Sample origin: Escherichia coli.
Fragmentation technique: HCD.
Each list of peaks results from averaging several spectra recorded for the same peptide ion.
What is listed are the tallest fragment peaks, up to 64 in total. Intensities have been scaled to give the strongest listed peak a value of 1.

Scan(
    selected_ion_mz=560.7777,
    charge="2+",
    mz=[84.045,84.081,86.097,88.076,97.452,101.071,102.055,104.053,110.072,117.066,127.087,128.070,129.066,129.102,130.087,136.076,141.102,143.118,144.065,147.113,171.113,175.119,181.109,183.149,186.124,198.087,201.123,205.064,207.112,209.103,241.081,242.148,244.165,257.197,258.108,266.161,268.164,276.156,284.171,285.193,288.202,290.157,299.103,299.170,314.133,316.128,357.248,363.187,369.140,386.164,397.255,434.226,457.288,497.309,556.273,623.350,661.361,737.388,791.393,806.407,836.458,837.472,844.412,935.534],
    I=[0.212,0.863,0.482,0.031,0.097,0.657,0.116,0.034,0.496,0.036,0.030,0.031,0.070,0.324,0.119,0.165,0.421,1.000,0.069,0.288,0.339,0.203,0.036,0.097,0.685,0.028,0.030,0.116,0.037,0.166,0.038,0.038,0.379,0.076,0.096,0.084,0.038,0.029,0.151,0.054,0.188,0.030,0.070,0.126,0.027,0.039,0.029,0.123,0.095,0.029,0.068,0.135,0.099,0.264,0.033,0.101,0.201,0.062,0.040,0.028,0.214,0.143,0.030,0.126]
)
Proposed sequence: AVQE(diox)QVASEK (prob. 99%)
Modifications: dioxidation on E4
Theoretical neutral mass: 1119.5408 Da
Share of listed intensity explained: 43%
Cleavages seen: 7 of 9
Protein: Phosphoenolpyruvate-protein phosphotransferase (ptsI, P08839)
Position in protein: 241-250
Taxon: Escherichia coli
Residues whose order the peaks leave open: A1-V2, Q5-V6
Matched peaks: 84.045 is Imm-E-H2O, 84.081 is Imm-K-NH3, 101.071 is Imm-Q, 102.055 is Imm-E, 129.102 is y1-H2O, 130.087 is y1-NH3, 143.118 is a2, 147.113 is y1, 171.113 is b2, 276.156 is y2, 299.170 is b3, 363.187 is y3, 434.226 is y4, 661.361 is y6